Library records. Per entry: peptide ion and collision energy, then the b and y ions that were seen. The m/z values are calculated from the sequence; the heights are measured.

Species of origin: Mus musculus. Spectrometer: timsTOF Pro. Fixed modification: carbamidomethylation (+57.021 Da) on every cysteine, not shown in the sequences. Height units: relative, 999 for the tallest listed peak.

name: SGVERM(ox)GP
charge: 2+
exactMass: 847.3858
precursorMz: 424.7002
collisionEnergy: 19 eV
mz_values: [320.13,476.23,529.27,605.27,676.31,704.34,733.33,761.36]
intensity_values: [211,700,505,999,206,278,479,350]
ion: ["y3","y4","b5","y5","b6","y6","b7","y7"]

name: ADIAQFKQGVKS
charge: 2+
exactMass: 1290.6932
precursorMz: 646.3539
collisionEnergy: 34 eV
mz_values: [300.16,518.29,646.32,646.39,793.46,902.47,921.52,959.49,992.55,1058.56]
intensity_values: [999,154,414,309,487,252,187,439,349,528]
ion: ["b3","y5","b6","y6","y7","b8","y8","b9","y9","b10"]

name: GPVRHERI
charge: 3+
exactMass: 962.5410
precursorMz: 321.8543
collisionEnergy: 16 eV
mz_values: [355.71,405.24,410.25,417.25,453.77,554.30,676.35,809.47]
intensity_values: [371,999,437,306,427,216,336,336]
ion: ["y5²⁺","y6²⁺","b4","y3","y7²⁺","y4","b6","y6"]

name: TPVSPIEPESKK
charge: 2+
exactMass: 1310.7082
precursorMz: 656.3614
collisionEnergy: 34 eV
mz_values: [298.18,385.21,588.34,717.38,724.39,830.46,927.51,950.48,1014.55,1037.52]
intensity_values: [999,611,505,388,329,353,505,118,635,658]
ion: ["b3","b4","y5","y6","b7","y7","y8","b9","y9","b10"]

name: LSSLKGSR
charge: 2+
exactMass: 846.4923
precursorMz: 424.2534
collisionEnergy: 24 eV
mz_values: [319.17,447.27,560.35,647.38,734.42]
intensity_values: [432,489,439,347,999]
ion: ["y3","y4","y5","y6","y7"]

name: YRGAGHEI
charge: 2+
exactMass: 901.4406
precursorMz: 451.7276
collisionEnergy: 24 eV
mz_values: [320.17,398.20,448.23,505.25,583.28,642.31,739.38,771.35]
intensity_values: [186,117,497,164,298,999,186,402]
ion: ["b2","y3","b4","b5","y6","b6","y7","b7"]

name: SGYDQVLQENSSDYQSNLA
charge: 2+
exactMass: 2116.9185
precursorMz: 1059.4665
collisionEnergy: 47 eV
mz_values: [308.12,317.18,404.21,423.15,551.21,650.28,695.34,763.36,810.36,891.42,897.39,984.43,1020.46,1098.47]
intensity_values: [999,563,512,615,922,666,909,833,730,602,500,909,807,115]
ion: ["b3","y3","y4","b4","b5","b6","y6","b7","y7","b8","y8","y9","b9","y10"]

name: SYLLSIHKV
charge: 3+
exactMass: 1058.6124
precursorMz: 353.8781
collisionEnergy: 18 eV
mz_values: [348.72,364.19,383.24,405.27,486.80,496.32,583.36,696.44,809.52]
intensity_values: [456,442,329,791,422,463,999,664,449]
ion: ["y6²⁺","b3","y3","y7²⁺","y8²⁺","y4","y5","y6","y7"]

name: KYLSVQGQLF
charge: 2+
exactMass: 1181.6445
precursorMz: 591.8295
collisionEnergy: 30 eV
mz_values: [405.25,407.23,464.25,492.28,591.35,592.31,691.38,719.41,776.43,778.41,891.49,904.49,1017.57]
intensity_values: [290,73,176,236,836,163,206,553,490,133,203,999,533]
ion: ["b3","y3","y4","b4","b5","y5","y6","b6","b7","y7","y8","b8","b9"]

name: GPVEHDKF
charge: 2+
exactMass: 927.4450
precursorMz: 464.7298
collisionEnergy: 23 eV
mz_values: [383.19,409.21,520.25,546.27,635.28,675.31,763.37,774.38,871.43]
intensity_values: [827,879,689,706,663,715,301,999,77]
ion: ["b4","y3","b5","y4","b6","y5","b7","y6","y7"]